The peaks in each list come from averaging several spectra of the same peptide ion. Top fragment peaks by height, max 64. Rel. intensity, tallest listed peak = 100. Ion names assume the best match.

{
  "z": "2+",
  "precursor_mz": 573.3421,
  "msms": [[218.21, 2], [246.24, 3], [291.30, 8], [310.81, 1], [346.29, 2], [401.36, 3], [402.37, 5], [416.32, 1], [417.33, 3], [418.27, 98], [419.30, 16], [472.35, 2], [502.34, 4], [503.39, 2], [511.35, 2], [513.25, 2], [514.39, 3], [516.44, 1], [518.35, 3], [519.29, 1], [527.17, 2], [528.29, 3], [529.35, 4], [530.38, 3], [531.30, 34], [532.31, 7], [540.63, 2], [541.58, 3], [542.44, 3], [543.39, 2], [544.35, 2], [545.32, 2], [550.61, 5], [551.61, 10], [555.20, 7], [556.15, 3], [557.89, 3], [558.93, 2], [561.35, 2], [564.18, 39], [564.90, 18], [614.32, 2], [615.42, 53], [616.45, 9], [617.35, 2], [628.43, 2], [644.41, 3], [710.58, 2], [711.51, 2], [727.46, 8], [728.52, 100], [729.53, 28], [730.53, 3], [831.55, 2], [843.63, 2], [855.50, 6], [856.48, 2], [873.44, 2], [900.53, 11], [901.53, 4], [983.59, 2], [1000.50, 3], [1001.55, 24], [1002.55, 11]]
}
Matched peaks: 291.30: y1 | 419.30: y2 | 518.35: y3 | 615.42: y4 | 728.52: y5 | 900.53: y7 | 246.24: b1 | 418.27: b3 | 531.30: b4 | 628.43: b5 | 727.46: b6 | 855.50: b7 | 402.37: y2-17 | 513.25: b4-18 | 218.21: a1 | 564.18: precursor-18^2 | 519.29: y3 isotope | 532.31: b4 isotope | 616.45: y4 isotope | 729.53: y5 isotope | 856.48: b7 isotope | 901.53: y7 isotope
Interpretation: [iTRAQ4plex]-TGDLPVQK[iTRAQ4plex] (99%)
Formula: C45[13C]6H88N12[15N]2O15
Theoretical neutral mass: 1144.6696 Da
Order not shown by the fragments: G2-D3

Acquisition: The sample was taken from Arabidopsis thaliana. Fragmentation | CID. Fragment m/z values are accurate only to about 0.5.